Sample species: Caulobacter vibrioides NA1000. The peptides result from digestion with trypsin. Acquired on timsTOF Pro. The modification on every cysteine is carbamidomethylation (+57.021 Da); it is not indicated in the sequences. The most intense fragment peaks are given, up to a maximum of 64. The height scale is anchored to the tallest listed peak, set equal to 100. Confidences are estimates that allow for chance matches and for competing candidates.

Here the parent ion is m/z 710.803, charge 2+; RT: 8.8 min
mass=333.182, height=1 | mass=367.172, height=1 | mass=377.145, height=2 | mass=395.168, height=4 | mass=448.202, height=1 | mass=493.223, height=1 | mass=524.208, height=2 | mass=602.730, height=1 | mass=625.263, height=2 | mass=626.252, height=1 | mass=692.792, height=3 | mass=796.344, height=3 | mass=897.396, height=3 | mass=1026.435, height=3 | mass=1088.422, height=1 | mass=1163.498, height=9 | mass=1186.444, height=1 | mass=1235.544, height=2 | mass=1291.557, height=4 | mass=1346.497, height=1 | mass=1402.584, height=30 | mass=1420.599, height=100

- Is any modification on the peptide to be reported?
  Modifications to report: none.

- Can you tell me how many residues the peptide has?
  13 residues long.

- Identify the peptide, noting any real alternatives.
  EGAHETGQYDDAK (prob. 99%)

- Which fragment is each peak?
  333.182: y3
367.172: a4
395.168: b4
448.202: y4
524.208: b5
625.263: b6
796.344: y7
897.396: y8
1026.435: y9
1088.422: b10
1163.498: y10
1186.444: b11-NH3
1291.557: y12
1420.599: parent

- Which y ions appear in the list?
  y3, y4, y7, y8, y9, y10 and y12.

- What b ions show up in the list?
  b4, b5, b6 and b10.

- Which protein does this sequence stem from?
  PhoH-like protein (CCNA_02727, A0A0H3C9V0), residues 16 to 28.

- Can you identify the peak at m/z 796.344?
  m/z 796.344, ion y7, the last 7 residues (GQYDDAK), charge 1+.